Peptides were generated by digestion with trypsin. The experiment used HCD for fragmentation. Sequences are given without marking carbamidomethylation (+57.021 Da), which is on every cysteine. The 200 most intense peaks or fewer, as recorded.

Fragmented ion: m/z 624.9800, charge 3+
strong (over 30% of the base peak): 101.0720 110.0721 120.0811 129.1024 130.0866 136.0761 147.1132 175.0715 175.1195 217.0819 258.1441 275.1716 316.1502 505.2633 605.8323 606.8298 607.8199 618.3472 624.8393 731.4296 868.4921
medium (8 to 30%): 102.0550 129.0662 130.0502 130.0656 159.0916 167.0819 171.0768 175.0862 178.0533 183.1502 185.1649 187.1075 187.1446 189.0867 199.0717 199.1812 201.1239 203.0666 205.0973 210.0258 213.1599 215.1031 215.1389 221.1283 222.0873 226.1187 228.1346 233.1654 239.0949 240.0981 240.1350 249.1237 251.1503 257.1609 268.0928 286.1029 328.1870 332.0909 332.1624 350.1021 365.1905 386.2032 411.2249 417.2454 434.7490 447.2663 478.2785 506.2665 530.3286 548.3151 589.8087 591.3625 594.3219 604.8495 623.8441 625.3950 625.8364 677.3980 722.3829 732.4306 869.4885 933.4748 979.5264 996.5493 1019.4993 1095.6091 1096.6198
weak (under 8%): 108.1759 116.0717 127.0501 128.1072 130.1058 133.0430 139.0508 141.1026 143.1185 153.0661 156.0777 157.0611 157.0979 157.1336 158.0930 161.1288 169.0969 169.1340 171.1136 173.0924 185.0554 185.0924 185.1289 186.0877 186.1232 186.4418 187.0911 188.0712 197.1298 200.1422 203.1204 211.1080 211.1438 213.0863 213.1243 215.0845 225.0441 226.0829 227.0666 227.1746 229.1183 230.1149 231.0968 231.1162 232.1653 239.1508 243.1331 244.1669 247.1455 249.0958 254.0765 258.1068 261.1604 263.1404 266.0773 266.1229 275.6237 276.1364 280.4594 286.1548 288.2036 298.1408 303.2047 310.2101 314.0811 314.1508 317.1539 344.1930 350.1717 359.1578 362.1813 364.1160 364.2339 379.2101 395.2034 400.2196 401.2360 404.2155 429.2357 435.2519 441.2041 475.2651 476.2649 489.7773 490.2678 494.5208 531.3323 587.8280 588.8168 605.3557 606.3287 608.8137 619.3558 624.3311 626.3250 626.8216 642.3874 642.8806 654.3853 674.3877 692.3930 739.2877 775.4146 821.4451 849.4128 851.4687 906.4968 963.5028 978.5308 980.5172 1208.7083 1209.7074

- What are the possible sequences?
  1) DSM(ox)TDVIVQHLITEQK | 90%

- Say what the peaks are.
  y1 at 147.1132, y2 at 275.1716, y3 at 404.2155, y4 at 505.2633, y5 at 618.3472, y6 at 731.4296, y7 at 868.4921, y7 2+ at 434.7490, y8 at 996.5493, y9 at 1095.6091, y9 2+ at 548.3151, y10 at 1208.7083, y10 2+ at 604.8495, y11 2+ at 654.3853, b2 at 203.0666, b3 at 350.1021, y1-H2O at 129.1024, y1-NH3 at 130.0866, y2-H2O at 257.1609, y2-NH3 at 258.1441, y3-H2O at 386.2032, y7-NH3 at 851.4687, y8-H2O at 978.5308, y8-NH3 at 979.5264, y8-H2O 2+ at 489.7773, y8-NH3 2+ at 490.2678, b2-H2O at 185.0554, b3-CH4SO at 286.1029, b3-H2O at 332.0909, a2 at 175.0715, internal TDV-H2O at 298.1408, internal TDV at 316.1502, internal DVI at 328.1870, internal TEQ at 359.1578, internal M(ox)TD at 364.1160, internal HLI at 364.2339, internal QHL at 379.2101, internal TDVI at 429.2357, internal IVQH at 478.2785, immonium Q at 101.0720, immonium E at 102.0550, immonium H at 110.0721, internal TDV isotope at 317.1539, y7 2+ isotope at 435.2519, y4 isotope at 506.2665, y10 2+ isotope at 605.3557, y5 isotope at 619.3558, y6 isotope at 732.4306, y7 isotope at 869.4885, y9 isotope at 1096.6198, y10 isotope at 1209.7074